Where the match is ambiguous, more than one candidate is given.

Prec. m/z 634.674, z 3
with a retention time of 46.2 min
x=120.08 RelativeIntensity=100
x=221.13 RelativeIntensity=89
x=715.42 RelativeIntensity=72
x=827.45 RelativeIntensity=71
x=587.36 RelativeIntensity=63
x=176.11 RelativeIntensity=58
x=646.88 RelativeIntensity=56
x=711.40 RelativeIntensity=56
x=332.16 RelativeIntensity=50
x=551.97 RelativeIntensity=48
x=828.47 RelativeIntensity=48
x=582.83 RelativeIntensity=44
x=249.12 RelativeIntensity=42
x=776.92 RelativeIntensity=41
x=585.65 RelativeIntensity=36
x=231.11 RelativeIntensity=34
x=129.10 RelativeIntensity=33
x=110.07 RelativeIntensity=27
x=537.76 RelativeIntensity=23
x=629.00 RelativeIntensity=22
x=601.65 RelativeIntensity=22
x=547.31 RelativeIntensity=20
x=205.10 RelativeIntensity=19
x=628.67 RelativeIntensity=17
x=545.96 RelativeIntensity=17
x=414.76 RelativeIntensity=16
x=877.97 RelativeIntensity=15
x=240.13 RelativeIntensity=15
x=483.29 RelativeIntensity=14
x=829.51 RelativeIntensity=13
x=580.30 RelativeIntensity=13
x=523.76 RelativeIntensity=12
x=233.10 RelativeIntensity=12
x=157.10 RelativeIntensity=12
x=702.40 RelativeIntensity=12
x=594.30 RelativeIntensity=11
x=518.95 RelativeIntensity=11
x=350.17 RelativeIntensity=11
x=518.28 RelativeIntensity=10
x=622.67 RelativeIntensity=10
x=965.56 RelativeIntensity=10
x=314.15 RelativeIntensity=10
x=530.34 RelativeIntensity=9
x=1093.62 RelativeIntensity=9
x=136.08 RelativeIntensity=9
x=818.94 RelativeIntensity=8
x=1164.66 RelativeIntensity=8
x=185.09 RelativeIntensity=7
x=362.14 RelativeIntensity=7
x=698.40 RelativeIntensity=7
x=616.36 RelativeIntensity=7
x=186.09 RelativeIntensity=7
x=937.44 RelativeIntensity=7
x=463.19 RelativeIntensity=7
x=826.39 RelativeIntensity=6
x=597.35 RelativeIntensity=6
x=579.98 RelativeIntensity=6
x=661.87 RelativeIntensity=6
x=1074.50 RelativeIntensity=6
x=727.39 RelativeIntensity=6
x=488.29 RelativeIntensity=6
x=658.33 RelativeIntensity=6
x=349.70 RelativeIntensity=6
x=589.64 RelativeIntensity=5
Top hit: FTTMEKAGAHLQGGAKRV
Probability correct: 0.99
Next best: none
PTMs: none | Chemical formula: C82H136N26O24S | Monoisotopic mass: 1900.9942 Da | Explained intensity: 76% | Protein: Glyceraldehyde-3-phosphate dehydrogenase (GAPDH, P04406) | Precursor neutral mass: 1901.000 Da | Residues the ladder does not order: G8-A9, G14-V18
Ions assigned:
m/z 110.07: imm H
m/z 120.08: imm F
m/z 205.10: TM-28 internal
m/z 221.13: a2
m/z 231.11: b2-18
m/z 233.10: TM internal
m/z 249.12: b2
m/z 332.16: b3-18
m/z 349.70: y7-17^2
m/z 350.17: b3
m/z 362.14: TME internal
m/z 414.76: y8^2
m/z 483.29: y9^2
m/z 518.28: y15^3
m/z 530.34: y5
m/z 537.76: b10^2
m/z 547.31: y11^2
m/z 551.97: y16^3
m/z 582.83: y12^2
m/z 585.65: y17^3
m/z 587.36: y6
m/z 594.30: b11^2
m/z 628.67: precursor-18^3
m/z 629.00: precursor-17^3
m/z 646.88: y13^2
m/z 658.33: b12^2
m/z 698.40: y7-17
m/z 702.40: y14-18^2
m/z 711.40: y14^2
m/z 715.42: y7
m/z 776.92: y15^2
m/z 818.94: y16-17^2
m/z 827.45: y16^2
m/z 877.97: y17^2
m/z 937.44: b9
m/z 965.56: y9
m/z 1074.50: b10
m/z 1093.62: y11
m/z 1164.66: y12

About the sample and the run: The study covers Escherichia coli and Homo sapiens. Recorded for this sample: strain: A549; material: cells. Digestion enzyme: none used. Fragment spectra were generated by HCD and measured on Orbitrap Exploris 480.